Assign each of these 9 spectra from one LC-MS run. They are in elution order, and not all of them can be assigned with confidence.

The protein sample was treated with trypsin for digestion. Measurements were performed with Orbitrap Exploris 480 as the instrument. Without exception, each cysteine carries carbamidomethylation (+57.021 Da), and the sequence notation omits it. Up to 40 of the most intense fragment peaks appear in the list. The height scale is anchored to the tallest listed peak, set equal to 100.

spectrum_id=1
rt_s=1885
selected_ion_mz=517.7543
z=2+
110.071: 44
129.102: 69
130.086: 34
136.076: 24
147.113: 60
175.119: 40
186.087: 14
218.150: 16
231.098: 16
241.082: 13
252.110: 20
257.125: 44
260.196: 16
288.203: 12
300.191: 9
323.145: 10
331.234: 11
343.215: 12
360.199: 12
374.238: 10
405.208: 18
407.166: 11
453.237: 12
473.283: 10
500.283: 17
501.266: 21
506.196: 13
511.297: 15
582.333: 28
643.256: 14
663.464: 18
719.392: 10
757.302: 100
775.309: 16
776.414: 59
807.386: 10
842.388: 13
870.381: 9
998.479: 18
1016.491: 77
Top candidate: EEGHAHNIK
Confidence in the match: very strong
Modified residues: none
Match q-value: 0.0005
Matched peaks: H immonium = 110.071; y1-H2O = 129.102; y1-NH3 = 130.086; y1 = 147.113; a2 = 231.098; b2-H2O = 241.082; int. HN = 252.110; y2 = 260.196; int. AHN = 323.145; y6++ = 360.199; y3 = 374.238; b5-H2O = 506.196; y4 = 511.297; y5 = 582.333; b6-H2O = 643.256; y6 = 719.392; b7-H2O = 757.302; b7 = 775.309; y7 = 776.414; b8-H2O = 870.381

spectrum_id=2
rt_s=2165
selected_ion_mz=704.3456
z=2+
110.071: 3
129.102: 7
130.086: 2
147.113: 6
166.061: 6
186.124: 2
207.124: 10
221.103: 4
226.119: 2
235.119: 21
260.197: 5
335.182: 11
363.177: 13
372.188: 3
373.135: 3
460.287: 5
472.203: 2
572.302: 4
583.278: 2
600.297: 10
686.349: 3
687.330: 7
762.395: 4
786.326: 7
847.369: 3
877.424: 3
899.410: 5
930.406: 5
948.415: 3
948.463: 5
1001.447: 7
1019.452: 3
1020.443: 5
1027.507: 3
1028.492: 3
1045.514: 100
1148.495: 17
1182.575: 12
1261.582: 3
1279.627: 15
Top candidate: GAPHPADSNTAEIK
Confidence in the match: very strong
Modified residues: none
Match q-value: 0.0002
Matched peaks: H immonium = 110.071; y1-H2O = 129.102; y1-NH3 = 130.086; y1 = 147.113; int. PH-CO = 207.124; b3 = 226.119; int. PH = 235.119; y2 = 260.197; a4 = 335.182; b4 = 363.177; y11-NH3++ = 583.278; y7 = 762.395; b9 = 847.369; y8 = 877.424; b10-H2O = 930.406; b10 = 948.415; y9 = 948.463; b11-H2O = 1001.447; b11 = 1019.452; y10-H2O = 1027.507; y10-NH3 = 1028.492; y10 = 1045.514; b12 = 1148.495; y11 = 1182.575; b13 = 1261.582; y12 = 1279.627

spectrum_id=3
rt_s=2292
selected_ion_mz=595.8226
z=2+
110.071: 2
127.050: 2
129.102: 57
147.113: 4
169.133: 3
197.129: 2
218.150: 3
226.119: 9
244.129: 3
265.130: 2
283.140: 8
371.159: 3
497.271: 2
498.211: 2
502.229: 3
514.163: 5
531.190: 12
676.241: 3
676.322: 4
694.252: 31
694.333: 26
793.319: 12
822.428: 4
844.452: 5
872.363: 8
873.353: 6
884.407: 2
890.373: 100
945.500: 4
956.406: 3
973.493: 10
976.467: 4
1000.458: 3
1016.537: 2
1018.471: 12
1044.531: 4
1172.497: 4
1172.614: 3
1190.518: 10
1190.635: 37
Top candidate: RLSGLTSEEAK
Confidence in the match: moderate
Matched peaks: y1-H2O = 129.102; y1 = 147.113; y2 = 218.150; b8 = 844.452; a9 = 945.500; b9 = 973.493; a10 = 1016.537; b10 = 1044.531; prec = 1190.635

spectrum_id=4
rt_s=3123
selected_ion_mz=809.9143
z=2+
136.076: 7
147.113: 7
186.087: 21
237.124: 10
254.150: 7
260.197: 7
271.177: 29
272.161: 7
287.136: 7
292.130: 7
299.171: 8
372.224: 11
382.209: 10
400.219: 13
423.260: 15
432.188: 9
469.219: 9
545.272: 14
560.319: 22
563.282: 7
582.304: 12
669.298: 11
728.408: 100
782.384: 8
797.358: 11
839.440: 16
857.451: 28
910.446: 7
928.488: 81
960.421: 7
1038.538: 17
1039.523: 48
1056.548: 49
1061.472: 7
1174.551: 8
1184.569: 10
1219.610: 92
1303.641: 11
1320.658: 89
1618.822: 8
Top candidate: GAGITYQAEPAHYLK
Confidence in the match: weak
Other candidates: GAGLTYQAEPAHYLK - weak
Matched peaks (top candidate): Y immonium = 136.076; y1 = 147.113; b3 = 186.087; int. GIT-H2O = 254.150; y2 = 260.197; a4 = 271.177; int. GIT = 272.161; int. YQ = 292.130; b4 = 299.171; a5 = 372.224; b5-H2O = 382.209; b5 = 400.219; y3 = 423.260; int. PAHY = 469.219; b6-H2O = 545.272; y4 = 560.319; b6 = 563.282; int. PAHYL = 582.304; y6 = 728.408; y7-H2O = 839.440; y7 = 857.451; y8 = 928.488; y9-H2O = 1038.538; y9-NH3 = 1039.523; y9 = 1056.548; y10 = 1219.610; y11-NH3 = 1303.641; y11 = 1320.658; prec = 1618.822

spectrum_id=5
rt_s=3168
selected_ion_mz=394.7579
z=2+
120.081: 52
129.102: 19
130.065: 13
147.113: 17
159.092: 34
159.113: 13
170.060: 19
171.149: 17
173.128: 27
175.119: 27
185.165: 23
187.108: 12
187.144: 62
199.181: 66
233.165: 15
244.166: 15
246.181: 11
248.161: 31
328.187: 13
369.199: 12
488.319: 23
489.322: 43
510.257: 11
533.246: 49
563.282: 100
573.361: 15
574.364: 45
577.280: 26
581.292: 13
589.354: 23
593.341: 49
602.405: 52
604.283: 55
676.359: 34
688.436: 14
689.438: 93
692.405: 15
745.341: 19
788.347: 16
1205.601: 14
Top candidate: VSITVIR isolated at M+1
Confidence in the match: moderate
Matched peaks: a2 = 159.113; y1 = 175.119; b2 = 187.108; y4 = 488.319; y6 = 688.436; y6 isotope = 689.438

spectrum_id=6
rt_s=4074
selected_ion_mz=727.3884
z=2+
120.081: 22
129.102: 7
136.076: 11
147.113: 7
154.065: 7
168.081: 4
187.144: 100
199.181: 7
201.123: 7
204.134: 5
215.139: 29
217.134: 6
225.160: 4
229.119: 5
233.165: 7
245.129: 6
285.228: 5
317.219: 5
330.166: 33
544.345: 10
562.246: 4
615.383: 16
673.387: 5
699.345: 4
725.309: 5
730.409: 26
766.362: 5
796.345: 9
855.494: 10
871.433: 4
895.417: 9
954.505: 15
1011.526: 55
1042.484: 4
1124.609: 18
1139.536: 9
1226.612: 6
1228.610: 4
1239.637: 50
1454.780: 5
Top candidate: LIAEFIINNYDK isolated at M+1
Confidence in the match: weak
Matched peaks: F immonium = 120.081; y1-H2O = 129.102; Y immonium = 136.076; y1 = 147.113; a2 = 199.181; y6 = 766.362; y10 = 1226.612

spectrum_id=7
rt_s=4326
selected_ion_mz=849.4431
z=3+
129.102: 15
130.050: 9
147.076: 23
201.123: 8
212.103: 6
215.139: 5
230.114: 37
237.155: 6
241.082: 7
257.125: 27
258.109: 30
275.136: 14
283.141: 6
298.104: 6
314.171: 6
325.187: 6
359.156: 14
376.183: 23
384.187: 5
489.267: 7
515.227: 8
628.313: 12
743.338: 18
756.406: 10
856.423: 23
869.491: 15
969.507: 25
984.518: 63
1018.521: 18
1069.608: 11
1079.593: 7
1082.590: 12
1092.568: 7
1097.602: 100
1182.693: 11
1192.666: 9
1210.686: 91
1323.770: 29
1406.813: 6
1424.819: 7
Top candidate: YLEELTDEQTLVVASGHPVGLFK isolated at M+1
Confidence in the match: weak
Matched peaks: y1-H2O = 129.102; y12-H2O = 1192.666; y12 = 1210.686; y13 = 1323.770; y14-H2O = 1406.813; y14 = 1424.819

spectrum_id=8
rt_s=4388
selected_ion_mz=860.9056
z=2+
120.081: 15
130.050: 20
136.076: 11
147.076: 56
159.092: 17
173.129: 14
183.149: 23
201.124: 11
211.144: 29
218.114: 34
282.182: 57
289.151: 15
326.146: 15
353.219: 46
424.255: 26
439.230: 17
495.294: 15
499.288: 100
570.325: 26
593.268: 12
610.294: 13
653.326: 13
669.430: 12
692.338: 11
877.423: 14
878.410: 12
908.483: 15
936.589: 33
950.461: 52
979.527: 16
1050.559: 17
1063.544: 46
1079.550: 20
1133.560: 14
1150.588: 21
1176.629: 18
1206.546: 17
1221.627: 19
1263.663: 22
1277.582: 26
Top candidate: SLGWADDVLDMQWGK
Confidence in the match: moderate
Matched peaks: W immonium = 159.092; a2 = 173.129; b2 = 201.124; y7 = 877.423; y10 = 1206.546; y11 = 1277.582

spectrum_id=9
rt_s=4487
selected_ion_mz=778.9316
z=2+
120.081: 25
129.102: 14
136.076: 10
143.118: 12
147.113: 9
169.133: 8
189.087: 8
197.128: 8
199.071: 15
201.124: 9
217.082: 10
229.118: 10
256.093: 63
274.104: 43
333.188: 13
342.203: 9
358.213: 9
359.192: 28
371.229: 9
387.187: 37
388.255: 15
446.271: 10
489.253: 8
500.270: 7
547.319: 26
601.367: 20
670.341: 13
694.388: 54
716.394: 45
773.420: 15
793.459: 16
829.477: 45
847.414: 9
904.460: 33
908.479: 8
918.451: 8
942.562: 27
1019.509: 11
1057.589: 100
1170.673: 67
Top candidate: DTGLIDLIN[Deamidated]NVQLK
Confidence in the match: very strong
Modified residues: deamidation on N9
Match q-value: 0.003
Matched peaks: y1-H2O = 129.102; y1 = 147.113; a2 = 189.087; b2-H2O = 199.071; int. ID-CO = 201.124; b2 = 217.082; int. ID = 229.118; b3-H2O = 256.093; b3 = 274.104; int. LID = 342.203; a4 = 359.192; y3-NH3 = 371.229; b4 = 387.187; y3 = 388.255; b5 = 500.270; y5 = 601.367; y6 = 716.394; y7 = 829.477; y8 = 942.562; y9 = 1057.589; y10 = 1170.673